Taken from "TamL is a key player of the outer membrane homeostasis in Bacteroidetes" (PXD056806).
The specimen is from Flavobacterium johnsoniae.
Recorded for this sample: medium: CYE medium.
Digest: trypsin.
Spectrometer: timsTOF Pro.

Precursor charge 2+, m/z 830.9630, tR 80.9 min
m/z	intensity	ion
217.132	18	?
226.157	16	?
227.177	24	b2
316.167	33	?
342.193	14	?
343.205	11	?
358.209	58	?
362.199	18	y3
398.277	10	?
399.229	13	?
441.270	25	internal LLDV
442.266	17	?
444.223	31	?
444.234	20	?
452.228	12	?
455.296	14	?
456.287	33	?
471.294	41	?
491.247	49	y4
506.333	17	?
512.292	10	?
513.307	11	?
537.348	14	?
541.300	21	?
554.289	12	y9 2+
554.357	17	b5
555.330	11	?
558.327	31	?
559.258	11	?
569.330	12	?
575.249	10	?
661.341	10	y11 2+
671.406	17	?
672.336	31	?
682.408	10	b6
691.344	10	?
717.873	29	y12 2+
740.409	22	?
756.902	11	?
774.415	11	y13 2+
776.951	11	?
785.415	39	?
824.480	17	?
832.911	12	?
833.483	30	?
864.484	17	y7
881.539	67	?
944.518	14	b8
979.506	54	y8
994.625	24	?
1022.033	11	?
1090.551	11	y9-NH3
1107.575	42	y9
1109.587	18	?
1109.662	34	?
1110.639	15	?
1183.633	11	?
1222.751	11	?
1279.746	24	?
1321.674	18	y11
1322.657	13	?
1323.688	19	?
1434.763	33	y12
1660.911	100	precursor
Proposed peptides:
#1 LLLDVQDFLIENTK [very high, 99%]
PTMs: none
Formula: C76H125N17O24
Error: +1.9 ppm
Matched intensity: 35%
Bonds covered: 9 of 13
Order not fixed by the main ion series: D4-V5, N12-K14